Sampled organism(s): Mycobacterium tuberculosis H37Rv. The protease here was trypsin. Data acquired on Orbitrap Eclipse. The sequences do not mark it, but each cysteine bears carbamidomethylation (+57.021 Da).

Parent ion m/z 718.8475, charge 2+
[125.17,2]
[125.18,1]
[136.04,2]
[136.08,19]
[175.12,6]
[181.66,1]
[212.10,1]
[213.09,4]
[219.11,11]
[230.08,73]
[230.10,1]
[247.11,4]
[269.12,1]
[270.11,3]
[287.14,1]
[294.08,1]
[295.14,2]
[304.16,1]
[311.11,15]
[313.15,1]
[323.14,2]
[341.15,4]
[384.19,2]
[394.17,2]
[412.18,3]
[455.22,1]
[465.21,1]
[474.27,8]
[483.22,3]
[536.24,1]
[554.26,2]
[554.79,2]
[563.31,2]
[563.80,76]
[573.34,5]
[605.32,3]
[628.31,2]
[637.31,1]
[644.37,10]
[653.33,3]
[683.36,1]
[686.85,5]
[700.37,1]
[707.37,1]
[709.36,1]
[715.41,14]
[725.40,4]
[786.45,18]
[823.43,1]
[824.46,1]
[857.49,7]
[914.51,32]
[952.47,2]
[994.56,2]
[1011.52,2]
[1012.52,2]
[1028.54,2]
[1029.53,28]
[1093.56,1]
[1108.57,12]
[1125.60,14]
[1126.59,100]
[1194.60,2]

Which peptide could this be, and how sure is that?
YM(ox)PN(deam)GAAAAVGLER
Probability correct: 99%

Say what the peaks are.
  1126.59 y_12
  563.80 y_12²⁺
  914.51 y_10
  1029.53 y_11
  136.08 imm(Y)
  786.45 y_8
  311.11 b_2
  715.41 y_7
  1108.57 y_12-H2O
  644.37 y_6
  474.27 y_4
  857.49 y_9
  175.12 y_1
  686.85 prec-CH4SO²⁺
  573.34 y_5
  247.11 b_2-CH4SO
  341.15 int. PN(deam)GA
  213.09 int. PN(deam)
  412.18 int. PN(deam)GAA
  605.32 y_13-CH4SO²⁺
  483.22 int. PN(deam)GAAA
  270.11 int. PN(deam)G
  554.79 y_12-H2O²⁺
  1012.52 y_11-NH3
  1011.52 y_11-H2O
  628.31 y_13-H2O²⁺
  287.14 y_2-NH3
  304.16 y_2
  637.31 y_13²⁺

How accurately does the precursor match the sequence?
theoretical_mz=718.8456; error=+2.7 ppm.

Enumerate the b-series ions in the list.
b2.